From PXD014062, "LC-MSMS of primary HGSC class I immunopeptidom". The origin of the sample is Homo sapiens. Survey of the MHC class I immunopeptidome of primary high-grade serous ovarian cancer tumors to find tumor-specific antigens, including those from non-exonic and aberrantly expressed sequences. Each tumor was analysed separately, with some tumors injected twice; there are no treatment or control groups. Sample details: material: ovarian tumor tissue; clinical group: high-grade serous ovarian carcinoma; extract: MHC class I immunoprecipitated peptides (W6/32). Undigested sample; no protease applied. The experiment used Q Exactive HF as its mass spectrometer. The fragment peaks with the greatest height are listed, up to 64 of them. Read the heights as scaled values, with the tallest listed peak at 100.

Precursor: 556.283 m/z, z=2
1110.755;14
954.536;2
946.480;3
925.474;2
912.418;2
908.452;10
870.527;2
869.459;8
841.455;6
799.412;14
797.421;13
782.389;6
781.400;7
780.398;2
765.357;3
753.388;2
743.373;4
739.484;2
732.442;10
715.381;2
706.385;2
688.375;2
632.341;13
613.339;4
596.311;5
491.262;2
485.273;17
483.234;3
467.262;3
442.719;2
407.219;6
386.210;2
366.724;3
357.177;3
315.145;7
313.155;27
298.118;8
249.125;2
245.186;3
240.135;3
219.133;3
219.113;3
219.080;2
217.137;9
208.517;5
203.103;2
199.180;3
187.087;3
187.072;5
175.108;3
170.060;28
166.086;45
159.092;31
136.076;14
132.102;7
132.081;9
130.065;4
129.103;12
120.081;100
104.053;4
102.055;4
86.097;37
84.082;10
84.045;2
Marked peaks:
m/z 166.09: y1
m/z 313.16: y2
m/z 797.42: y7
m/z 925.47: y8
m/z 315.15: b2
m/z 799.41: b7
m/z 946.48: b8
m/z 780.40: y7-NH3
m/z 908.45: y8-NH3
m/z 298.12: b2-NH3
m/z 483.23: b4-NH3
m/z 781.40: b7-H2O
m/z 782.39: b7-NH3
m/z 187.07: int GE
m/z 357.18: int GIGE
m/z 84.05: Imm-E-H2O
m/z 84.08: Imm-K-NH3
m/z 86.10: Imm-L/I
m/z 102.06: Imm-E
m/z 120.08: Imm-F
m/z 159.09: Imm-W
Best candidate: WQKGIGEFF
Est. probability: 0.99
Other candidates: n/a
Modified residues: none | Elemental formula: C55H74N12O13 | Calculated monoisotopic mass: 1110.5498 Da | Matched intensity: 59% | Bonds covered: 4 of 8 | Protein match: PCNA-associated factor (PCLAF, Q15004) | Organism: Homo sapiens | Order not shown by the fragments: K3-E7